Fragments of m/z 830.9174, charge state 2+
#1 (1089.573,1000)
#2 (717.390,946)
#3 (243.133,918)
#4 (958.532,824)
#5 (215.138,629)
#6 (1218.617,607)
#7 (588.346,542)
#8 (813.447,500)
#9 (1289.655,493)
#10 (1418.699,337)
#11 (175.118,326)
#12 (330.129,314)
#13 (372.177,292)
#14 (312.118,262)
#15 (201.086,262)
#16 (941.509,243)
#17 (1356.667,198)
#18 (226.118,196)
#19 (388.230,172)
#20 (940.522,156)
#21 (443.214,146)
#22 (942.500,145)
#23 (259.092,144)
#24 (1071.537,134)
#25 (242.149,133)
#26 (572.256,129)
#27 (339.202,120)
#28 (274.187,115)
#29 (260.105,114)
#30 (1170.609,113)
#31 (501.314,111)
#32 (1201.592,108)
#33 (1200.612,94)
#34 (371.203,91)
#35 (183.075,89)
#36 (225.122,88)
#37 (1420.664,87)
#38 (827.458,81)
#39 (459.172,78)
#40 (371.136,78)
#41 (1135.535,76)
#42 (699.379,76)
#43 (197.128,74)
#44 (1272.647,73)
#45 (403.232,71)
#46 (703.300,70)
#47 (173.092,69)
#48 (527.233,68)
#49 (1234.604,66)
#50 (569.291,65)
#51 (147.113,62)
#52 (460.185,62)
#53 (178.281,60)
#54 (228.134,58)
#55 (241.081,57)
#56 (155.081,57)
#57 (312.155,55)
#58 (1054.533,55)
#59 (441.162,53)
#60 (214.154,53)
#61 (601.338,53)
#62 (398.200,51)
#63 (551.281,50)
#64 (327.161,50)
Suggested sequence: LEEAEMQIESLNVR (confidence 99%)
Modified residues: none
Molecular formula: C69H117N19O26S
Monoisotopic mass: 1659.8138 Da
Precursor error: +3.9 ppm
Measured neutral mass: 1659.820 Da
Identified fragments: {"y1": 175.12, "y2": 274.19, "y3": 388.23, "y4": 501.31, "y5": 588.35, "y6": 717.39, "y8": 958.53, "y9": 1089.57, "y10": 1218.62, "y11": 1289.66, "y12": 1418.70, "b2": 243.13, "b3": 372.18, "b4": 443.21, "b5": 572.26, "b6": 703.30, "y3-NH3": 371.20, "y6-H2O": 699.38, "y7-NH3": 813.45, "y8-H2O": 940.52, "y8-NH3": 941.51, "y10-H2O": 1200.61, "y10-NH3": 1201.59, "b2-H2O": 225.12, "a2": 215.14, "EA-CO internal": 173.09, "EA-H2O internal": 183.08, "EA internal": 201.09, "QI-CO internal": 214.15, "LN internal": 228.13, "EE-H2O internal": 241.08, "QI internal": 242.15, "EE internal": 259.09, "MQ internal": 260.11, "EEA-H2O internal": 312.12, "EEA internal": 330.13, "EEAE internal": 459.17, "AEMQ internal": 460.19}

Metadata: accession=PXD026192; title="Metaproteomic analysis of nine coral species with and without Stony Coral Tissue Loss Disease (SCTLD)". The sample: organism: Pseudodiploria strigosa; material: coral nubbin (tissue with skeleton). Proteolytic enzyme: trypsin. What were the spectra measured on? Orbitrap Fusion Lumos.